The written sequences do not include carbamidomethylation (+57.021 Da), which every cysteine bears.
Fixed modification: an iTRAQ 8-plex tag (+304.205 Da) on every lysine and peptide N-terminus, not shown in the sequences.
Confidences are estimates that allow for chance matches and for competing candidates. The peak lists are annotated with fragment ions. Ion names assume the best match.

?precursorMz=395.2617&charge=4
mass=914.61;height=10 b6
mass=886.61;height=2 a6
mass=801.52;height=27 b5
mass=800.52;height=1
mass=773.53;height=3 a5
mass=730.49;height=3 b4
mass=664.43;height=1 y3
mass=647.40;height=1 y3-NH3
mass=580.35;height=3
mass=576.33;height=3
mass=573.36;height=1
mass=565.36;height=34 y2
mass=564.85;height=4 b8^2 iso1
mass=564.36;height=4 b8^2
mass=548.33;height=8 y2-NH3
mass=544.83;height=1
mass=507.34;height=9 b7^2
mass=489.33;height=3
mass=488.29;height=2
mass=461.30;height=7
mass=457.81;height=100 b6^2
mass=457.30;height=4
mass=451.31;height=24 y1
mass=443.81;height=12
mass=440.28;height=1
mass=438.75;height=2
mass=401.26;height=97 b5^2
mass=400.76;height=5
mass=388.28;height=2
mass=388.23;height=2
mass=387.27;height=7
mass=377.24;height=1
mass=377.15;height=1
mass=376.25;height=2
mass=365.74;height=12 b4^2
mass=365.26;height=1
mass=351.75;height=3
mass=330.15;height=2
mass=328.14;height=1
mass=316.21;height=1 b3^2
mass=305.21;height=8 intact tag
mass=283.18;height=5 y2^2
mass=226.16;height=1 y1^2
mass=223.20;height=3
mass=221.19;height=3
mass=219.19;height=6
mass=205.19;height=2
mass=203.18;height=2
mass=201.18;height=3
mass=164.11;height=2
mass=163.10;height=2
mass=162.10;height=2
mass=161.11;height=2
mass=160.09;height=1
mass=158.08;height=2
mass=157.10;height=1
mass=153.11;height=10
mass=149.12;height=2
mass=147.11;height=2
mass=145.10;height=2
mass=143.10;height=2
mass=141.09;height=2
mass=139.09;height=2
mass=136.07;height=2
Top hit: RGLVALVNK, 0.99
Mods: only the fixed ones | Elemental formula: C57[13C]14H128N20[15N]2O17 | Calculated monoisotopic mass: 1577.0238 Da | Mass error: -3.9 ppm | Explained intensity: 74% | Species: Phaeodactylum tricornutum | Measured neutral mass: 1577.018 Da | Order not fixed by the main ion series: R1-L3

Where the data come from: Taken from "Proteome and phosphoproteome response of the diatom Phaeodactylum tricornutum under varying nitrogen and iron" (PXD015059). This one is from Phaeodactylum tricornutum. Conditions of this sample: material: cells. Proteolysis: trypsin. Acquisition was done on LTQ Orbitrap Velos.